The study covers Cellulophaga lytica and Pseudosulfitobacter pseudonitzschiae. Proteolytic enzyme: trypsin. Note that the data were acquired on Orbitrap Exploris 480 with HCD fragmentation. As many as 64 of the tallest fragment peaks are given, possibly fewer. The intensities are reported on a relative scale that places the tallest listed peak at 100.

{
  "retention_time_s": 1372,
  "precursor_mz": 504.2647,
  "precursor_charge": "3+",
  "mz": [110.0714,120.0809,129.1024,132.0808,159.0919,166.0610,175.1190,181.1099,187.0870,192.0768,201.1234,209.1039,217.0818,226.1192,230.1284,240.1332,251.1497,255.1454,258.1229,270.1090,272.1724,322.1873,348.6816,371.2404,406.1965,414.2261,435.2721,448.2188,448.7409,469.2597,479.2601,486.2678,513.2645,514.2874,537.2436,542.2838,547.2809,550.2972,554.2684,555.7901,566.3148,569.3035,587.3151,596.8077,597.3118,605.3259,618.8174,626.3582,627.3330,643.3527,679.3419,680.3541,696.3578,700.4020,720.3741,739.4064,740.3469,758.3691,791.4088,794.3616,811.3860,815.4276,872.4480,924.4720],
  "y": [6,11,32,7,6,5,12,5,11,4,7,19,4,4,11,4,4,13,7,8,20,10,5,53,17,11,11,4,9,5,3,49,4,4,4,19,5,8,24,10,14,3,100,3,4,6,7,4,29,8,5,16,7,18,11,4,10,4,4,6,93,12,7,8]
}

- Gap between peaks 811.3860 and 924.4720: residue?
  The residue mass of leucine or isoleucine (L/I) is 113.0841, which matches the gap of 113.0860.

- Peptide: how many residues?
  13 amino acid residues.

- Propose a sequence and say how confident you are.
  AWRQPGDITDVPR
Match confidence: 0.99

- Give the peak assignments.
  159.0919,imm. W
175.1190,y1+
217.0818,internal TD
226.1192,internal QP
230.1284,a2+
255.1454,y2-NH3+
258.1229,b2+
270.1090,internal PGD
272.1724,y2+
348.6816,b6++
371.2404,y3+
406.1965,b7++
414.2261,b3+
486.2678,y4+
513.2645,b9++
514.2874,a4+
542.2838,b4+
569.3035,y5-H2O+
587.3151,y5+
618.8174,y11-NH3++
627.3330,y11++
696.3578,b6+
700.4020,y6+
720.3741,y12++
794.3616,b7-NH3+
811.3860,b7+
815.4276,y7+
872.4480,y8+
924.4720,b8+
Probable co-eluting peptide: AHLLDEKVTSNKNMFIR [z=4] - b2+ 209.1039, b3+ 322.1873, b4+ 435.2721, b5+ 550.2972, y4+ 566.3148, b6+ 679.3419, y5+ 680.3541